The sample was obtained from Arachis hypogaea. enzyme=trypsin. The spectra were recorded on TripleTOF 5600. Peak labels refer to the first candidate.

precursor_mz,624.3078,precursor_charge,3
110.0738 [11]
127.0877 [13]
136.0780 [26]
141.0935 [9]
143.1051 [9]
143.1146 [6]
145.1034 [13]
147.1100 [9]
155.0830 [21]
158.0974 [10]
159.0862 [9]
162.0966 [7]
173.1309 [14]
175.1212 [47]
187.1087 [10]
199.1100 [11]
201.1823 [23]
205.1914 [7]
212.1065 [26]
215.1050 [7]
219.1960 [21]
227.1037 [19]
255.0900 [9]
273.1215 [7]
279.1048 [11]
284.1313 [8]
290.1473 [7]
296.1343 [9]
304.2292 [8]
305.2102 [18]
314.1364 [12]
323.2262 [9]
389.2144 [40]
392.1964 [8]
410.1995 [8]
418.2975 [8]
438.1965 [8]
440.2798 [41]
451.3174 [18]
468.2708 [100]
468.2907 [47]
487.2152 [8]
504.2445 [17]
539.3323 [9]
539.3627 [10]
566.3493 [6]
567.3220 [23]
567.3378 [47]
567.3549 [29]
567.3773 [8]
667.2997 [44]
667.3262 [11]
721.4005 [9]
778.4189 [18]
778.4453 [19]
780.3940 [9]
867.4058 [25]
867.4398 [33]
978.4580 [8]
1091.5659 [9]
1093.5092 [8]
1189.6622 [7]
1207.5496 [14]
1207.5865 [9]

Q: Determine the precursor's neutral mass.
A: Take the m/z, subtract 1.00728, multiply what remains by 3, and you get 1869.902 Da.

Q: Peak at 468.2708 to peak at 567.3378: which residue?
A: Gap 99.0670: valine (V), residue mass 99.0684.

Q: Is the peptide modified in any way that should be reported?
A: Yes, the following: an iTRAQ 8-plex tag on the N-terminus.

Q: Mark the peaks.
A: 175.1212 y(1) +R | 290.1473 y(2) +D | 389.2144 y(3) +V | 504.2445 y(4) +D | 667.2997 y(5) +Y | 780.3940 y(6) +I | 867.4058 y(7) +S | 1093.5092 y(9) +PE | 1207.5496 y(11) +GG | 468.2708 b(1) +(itraq8)-Y | 567.3378 b(2) +V | 778.4453 b(5) +PGG | 1091.5659 b(8) +PES | 273.1215 y(2)-17 | 487.2152 y(4)-17 | 978.4580 y(8)-18 | 440.2798 a(1) | 127.0877 PG-28 internal | 155.0830 PG internal | 227.1037 PE internal | 314.1364 PES internal | 438.1965 PGGPE internal | 136.0780 imm Y | 305.2102 whole tag

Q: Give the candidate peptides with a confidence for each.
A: (itraq8)-YVPGGPESIYDVDR (0.99)

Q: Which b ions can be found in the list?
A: b1, b2, b5 and b8.

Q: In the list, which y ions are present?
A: y1, y2, y3, y4, y5, y6, y7, y9 and y11.